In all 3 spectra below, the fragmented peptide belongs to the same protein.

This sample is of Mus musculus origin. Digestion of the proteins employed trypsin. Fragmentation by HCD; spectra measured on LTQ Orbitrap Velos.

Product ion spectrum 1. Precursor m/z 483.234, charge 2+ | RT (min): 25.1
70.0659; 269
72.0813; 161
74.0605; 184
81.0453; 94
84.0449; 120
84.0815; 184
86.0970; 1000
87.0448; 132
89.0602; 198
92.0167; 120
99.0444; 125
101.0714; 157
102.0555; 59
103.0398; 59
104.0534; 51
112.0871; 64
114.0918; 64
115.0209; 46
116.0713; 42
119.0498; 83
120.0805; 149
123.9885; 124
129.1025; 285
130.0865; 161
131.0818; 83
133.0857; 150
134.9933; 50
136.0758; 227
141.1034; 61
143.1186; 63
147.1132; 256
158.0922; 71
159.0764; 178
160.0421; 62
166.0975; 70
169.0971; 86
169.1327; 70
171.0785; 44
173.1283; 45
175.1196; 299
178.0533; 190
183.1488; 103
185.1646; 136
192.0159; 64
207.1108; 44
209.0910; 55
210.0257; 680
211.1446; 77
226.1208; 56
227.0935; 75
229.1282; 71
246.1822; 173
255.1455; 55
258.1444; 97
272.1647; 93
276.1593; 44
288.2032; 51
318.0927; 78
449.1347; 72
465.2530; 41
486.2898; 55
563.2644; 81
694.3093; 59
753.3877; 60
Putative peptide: TGLMSDDVK - 0.99
Peak assignments:
* 86.0970 = imm(L/I)
* 129.1025 = y1-H2O
* 147.1132 = y1
* 74.0605 = a1
* 84.0815 = imm(K-NH3)
* 159.0764 = b2
* 246.1822 = y2
* 72.0813 = imm(V)
* 130.0865 = y1-NH3
* 272.1647 = b3
* 131.0818 = a2
* 563.2644 = y5
* 318.0927 = internal SDD
* 449.1347 = internal MSDD
* 694.3093 = y6
* 104.0534 = imm(M)

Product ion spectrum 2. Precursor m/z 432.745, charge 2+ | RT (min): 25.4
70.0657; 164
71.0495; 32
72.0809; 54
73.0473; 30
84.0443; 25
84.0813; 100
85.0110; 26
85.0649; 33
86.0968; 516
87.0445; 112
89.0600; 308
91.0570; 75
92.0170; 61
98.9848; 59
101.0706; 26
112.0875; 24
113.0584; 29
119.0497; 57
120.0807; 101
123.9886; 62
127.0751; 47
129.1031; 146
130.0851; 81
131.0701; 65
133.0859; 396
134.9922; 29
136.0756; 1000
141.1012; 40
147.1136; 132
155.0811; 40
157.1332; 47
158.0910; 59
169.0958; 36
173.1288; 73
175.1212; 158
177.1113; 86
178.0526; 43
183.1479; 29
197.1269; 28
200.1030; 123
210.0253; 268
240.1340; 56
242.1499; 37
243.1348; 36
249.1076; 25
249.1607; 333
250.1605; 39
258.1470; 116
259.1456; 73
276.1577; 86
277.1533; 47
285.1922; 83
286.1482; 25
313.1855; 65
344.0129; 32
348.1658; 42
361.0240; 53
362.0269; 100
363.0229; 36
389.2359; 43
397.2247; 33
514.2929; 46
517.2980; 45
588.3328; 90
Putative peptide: YLAGALEK - 0.98
Peak assignments:
* 136.0756 = imm(Y)
* 86.0968 = imm(L/I)
* 249.1607 = a2
* 129.1031 = y1-H2O
* 147.1136 = y1
* 200.1030 = internal AGA
* 258.1470 = y2-H2O
* 84.0813 = imm(K-NH3)
* 588.3328 = y6
* 276.1577 = y2
* 130.0851 = y1-NH3
* 259.1456 = b2-H2O
* 313.1855 = internal LAGA
* 277.1533 = b2
* 517.2980 = y5
* 389.2359 = y3
* 242.1499 = internal LAG
* 243.1348 = internal LE
* 84.0443 = imm(E-H2O)

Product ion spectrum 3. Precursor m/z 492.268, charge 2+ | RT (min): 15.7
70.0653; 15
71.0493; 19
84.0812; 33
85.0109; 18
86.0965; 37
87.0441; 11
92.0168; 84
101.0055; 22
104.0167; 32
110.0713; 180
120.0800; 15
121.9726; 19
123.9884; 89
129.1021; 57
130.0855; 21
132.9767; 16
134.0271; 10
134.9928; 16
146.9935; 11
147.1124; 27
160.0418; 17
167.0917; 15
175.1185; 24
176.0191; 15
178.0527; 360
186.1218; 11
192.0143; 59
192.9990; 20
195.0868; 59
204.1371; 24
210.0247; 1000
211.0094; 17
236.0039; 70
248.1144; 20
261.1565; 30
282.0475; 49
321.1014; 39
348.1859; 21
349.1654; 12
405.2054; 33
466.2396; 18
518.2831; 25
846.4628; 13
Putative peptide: HGATVLGSGGK - 0.99
Peak assignments:
* 110.0713 = imm(H)
* 195.0868 = b2
* 129.1021 = y1-H2O
* 86.0965 = imm(L/I)
* 405.2054 = y5
* 84.0812 = imm(K-NH3)
* 261.1565 = y3
* 147.1124 = y1
* 518.2831 = y6
* 204.1371 = y2
* 130.0855 = y1-NH3
* 348.1859 = y4
* 248.1144 = b3-H2O
* 466.2396 = b5
* 167.0917 = a2
* 846.4628 = y10
* 349.1654 = b4-H2O
* 186.1218 = y2-H2O

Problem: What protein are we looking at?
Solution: HECT-type E3 ubiquitin transferase (Herc1, E9PZP8).